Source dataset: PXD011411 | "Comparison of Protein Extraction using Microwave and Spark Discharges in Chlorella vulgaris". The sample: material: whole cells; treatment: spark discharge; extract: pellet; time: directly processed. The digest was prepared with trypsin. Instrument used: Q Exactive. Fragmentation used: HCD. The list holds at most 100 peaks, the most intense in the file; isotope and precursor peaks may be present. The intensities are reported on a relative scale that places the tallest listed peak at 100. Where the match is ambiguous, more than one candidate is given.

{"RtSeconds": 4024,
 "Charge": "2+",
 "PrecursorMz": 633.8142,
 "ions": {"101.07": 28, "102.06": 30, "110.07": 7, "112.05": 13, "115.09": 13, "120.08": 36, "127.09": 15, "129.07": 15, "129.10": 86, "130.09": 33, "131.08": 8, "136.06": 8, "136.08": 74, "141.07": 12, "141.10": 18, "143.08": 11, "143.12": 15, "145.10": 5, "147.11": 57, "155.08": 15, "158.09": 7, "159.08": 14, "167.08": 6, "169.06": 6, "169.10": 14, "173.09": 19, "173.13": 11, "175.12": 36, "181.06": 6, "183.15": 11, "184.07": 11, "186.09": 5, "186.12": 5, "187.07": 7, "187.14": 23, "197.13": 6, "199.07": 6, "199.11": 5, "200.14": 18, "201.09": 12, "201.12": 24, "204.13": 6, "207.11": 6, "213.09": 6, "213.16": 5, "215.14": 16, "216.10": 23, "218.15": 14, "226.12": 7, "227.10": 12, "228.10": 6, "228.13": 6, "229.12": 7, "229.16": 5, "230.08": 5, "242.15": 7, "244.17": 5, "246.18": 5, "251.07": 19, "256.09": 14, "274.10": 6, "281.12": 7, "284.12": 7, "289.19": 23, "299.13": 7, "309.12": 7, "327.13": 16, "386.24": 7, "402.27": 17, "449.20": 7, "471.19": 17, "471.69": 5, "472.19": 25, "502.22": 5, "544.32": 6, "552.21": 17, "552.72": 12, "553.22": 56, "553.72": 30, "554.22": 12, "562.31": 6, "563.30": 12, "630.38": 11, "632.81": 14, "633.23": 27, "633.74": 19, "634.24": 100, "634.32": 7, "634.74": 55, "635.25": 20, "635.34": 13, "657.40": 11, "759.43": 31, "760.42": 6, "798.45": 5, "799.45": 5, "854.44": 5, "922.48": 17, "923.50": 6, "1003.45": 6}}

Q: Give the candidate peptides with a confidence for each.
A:
1. EGSAYEEVLAAK (prob. 0.99)

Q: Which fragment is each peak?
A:
147.11: y1
218.15: y2
289.19: y3
402.27: y4
630.38: y6
759.43: y7
187.07: b2
274.10: b3
129.10: y1-H2O
130.09: y1-NH3
200.14: y2-H2O
201.12: y2-NH3
169.06: b2-H2O
256.09: b3-H2O
327.13: b4-H2O
102.06: a1
159.08: a2
216.10: int(GSA)
136.08: imm(Y)